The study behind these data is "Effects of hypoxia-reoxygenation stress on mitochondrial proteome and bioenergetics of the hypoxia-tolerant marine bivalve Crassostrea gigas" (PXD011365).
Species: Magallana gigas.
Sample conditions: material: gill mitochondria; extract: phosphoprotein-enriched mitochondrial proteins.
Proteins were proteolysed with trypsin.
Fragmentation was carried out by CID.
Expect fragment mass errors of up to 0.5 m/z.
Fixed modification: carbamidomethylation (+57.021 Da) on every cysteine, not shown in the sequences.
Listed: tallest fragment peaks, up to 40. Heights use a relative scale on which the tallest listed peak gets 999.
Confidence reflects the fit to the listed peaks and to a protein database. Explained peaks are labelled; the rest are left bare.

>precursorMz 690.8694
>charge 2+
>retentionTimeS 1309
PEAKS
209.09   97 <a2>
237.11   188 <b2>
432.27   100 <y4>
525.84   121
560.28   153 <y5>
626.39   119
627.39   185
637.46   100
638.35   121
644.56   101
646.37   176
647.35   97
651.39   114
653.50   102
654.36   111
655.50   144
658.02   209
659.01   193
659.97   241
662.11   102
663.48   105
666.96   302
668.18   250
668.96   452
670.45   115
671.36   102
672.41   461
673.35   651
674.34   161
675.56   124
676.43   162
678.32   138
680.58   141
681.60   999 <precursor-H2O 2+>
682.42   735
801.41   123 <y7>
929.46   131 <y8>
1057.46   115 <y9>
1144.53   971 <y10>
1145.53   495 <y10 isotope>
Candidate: HVSQQLQQSVAR [99%]
Calculated mass: 1379.7270 Da
Precursor error: -2.0 ppm
Intensity explained: 35%
Bond coverage: 6 of 11
Measured neutral mass: 1379.724 Da